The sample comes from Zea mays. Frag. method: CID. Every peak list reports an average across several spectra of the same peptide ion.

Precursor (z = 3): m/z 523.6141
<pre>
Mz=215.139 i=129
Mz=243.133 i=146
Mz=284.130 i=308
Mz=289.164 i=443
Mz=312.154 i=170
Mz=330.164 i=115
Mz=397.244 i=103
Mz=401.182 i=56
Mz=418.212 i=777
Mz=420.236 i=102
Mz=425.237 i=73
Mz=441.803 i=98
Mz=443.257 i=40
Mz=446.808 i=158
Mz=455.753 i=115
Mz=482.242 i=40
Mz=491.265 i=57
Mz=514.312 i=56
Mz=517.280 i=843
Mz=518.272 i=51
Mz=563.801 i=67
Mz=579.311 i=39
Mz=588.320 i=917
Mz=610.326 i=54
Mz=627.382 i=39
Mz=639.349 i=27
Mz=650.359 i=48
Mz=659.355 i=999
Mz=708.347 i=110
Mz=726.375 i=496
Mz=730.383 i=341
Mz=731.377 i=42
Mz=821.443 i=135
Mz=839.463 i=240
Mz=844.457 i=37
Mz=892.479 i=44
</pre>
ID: LESLPADLAAAVEGGR, secure, 99%
Elemental formula: C67H113N19O24 | Calculated monoisotopic mass: 1567.8206 Da | Matched intensity: 86% | Backbone bonds with an ion: 10 of 15 | Stretches of unproven order: L1-E2, P5-D7, G14-R16
Peak assignments:
  215.139 a2
  243.133 b2
  284.130 internal PAD
  289.164 y3
  312.154 b3-H2O
  330.164 b3
  401.182 y4-NH3
  418.212 y4
  425.237 b4-H2O
  443.257 b4
  517.280 y5
  563.801 y12++
  588.320 y6
  659.355 y7
  708.347 b7-H2O
  726.375 b7
  730.383 y8
  731.377 y8 M+1
  821.443 b8-H2O
  839.463 b8
  892.479 b9-H2O